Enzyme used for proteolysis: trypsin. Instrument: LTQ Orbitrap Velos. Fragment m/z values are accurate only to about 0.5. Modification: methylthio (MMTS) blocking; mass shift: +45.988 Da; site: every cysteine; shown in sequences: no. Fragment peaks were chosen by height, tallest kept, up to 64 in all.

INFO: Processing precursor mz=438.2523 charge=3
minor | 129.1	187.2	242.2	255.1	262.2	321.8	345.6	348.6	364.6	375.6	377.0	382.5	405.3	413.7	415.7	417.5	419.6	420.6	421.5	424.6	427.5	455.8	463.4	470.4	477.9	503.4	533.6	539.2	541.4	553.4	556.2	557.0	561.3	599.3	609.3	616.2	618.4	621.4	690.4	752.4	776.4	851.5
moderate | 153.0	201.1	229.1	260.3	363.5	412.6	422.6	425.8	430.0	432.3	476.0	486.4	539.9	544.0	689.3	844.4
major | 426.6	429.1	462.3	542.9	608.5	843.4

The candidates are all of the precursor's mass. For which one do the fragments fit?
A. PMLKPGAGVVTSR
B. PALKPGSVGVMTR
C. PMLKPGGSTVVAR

The answer is A.

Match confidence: 99%
Peak assignments:
262.2	y2
462.3	y4
561.3	y5
618.4	y6
689.3	y7
843.4	y9
422.6	y9++
486.4	y10++
542.9	y11++
608.5	y12++
229.1	b2
470.4	b4
752.4	b8
377.0	b8++
851.5	b9
426.6	b9++
476.0	b10++
201.1	a2
432.3	prec-H2O+++
463.4	y4 M+1
690.4	y7 M+1
844.4	y9 M+1